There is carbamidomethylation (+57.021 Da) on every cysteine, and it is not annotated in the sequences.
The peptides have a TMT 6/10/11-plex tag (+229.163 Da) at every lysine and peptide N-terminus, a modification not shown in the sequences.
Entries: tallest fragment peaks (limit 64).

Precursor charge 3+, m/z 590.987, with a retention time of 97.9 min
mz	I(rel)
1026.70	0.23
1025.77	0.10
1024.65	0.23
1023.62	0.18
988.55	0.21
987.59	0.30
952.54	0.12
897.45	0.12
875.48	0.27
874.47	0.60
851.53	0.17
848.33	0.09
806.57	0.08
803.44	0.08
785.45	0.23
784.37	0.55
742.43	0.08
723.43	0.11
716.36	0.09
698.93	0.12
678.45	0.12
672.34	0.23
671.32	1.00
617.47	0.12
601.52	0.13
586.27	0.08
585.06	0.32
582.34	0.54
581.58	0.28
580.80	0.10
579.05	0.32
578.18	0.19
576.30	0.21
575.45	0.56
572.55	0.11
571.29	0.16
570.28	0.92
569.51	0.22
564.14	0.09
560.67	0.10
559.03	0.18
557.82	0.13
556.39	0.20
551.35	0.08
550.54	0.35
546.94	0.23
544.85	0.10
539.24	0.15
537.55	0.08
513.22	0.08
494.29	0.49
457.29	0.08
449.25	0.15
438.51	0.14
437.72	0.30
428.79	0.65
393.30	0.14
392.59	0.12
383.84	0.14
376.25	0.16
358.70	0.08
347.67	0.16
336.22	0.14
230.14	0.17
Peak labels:
671.32 → y6
570.28 → y5
874.47 → b6
784.37 → y7
494.29 → b7++
550.54 → b8++
585.06 → prec-H2O+++
987.59 → b7
875.48 → b6 13C
672.34 → y6 13C
988.55 → b7 13C
556.39 → b3
571.29 → y5 13C
449.25 → y8++
336.22 → y6++
601.52 → b9++
897.45 → y8
716.36 → b4
803.44 → b5
457.29 → b2
513.22 → y4
Sequences that fit:
#1 NLVCSALLTGSNHR, 99%
Matched intensity: 45% | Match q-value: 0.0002 | Order not shown by the fragments: N1-L2, S11-R14

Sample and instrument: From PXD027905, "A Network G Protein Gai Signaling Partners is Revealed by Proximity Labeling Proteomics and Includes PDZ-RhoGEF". The sample was prepared from Homo sapiens. Proteolysis was carried out with trypsin. Tandem mass spectra were obtained on Orbitrap Fusion by means of CID fragmentation. Expect fragment mass errors of up to 0.5 m/z.